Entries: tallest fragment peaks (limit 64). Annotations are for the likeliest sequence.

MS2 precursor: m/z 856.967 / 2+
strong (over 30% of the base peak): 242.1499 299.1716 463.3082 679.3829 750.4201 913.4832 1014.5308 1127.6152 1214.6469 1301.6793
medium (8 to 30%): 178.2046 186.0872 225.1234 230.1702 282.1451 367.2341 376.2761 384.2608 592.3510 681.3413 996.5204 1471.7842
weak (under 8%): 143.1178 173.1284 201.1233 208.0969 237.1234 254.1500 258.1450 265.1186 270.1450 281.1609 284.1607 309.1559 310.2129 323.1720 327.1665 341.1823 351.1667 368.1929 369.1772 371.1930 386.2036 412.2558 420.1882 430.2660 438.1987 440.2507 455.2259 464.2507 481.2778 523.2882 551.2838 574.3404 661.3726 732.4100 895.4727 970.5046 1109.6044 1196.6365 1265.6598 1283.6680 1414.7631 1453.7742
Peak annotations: 376.2761 y1, 463.3082 y2, 592.3510 y3, 679.3829 y4, 750.4201 y5, 913.4832 y6, 1014.5308 y7, 1127.6152 y8, 1214.6469 y9, 1301.6793 y10, 1414.7631 y11, 1471.7842 y12, 242.1499 b2, 299.1716 b3, 412.2558 b4, 574.3404 y3-H2O, 661.3726 y4-H2O, 732.4100 y5-H2O, 895.4727 y6-H2O, 996.5204 y7-H2O, 1109.6044 y8-H2O, 1196.6365 y9-H2O, 1283.6680 y10-H2O, 1453.7742 y12-H2O, 225.1234 b2-NH3, 281.1609 b3-H2O, 282.1451 b3-NH3, 481.2778 b5-H2O, 384.2608 a4, 173.1284 int(LS-CO), 186.0872 int(QG), 201.1233 int(LS), 237.1234 int(TY-CO), 258.1450 int(GLS), 265.1186 int(TY), 386.2036 int(QGLS), 230.1702 tag ion
Plausible peptides:
#1 LQGLSSLTYASESK[TMT6plex] - 99%
Mods: a TMT 6/10/11-plex tag on K14
Elemental formula: C72[13C]4H126N17[15N]O26
Calculated monoisotopic mass: 1711.9195 Da
Matched intensity: 85%
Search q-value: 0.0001
Protein match: Tetratricopeptide repeat protein 39C (Ttc39c, Q8VE09)
Measured neutral mass: 1711.919 Da

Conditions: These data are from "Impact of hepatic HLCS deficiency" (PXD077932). The sample derives from Mus musculus. The sample: run type: fraction series; material: liver; genotype: Hlcs floxed; time: 24 h fasted; tmt mix: eGFP-injected control and iCre-injected Hlcs liver knockout; fraction: 1. Protease used: trypsin. Which instrument and fragmentation? Orbitrap Fusion Lumos and HCD.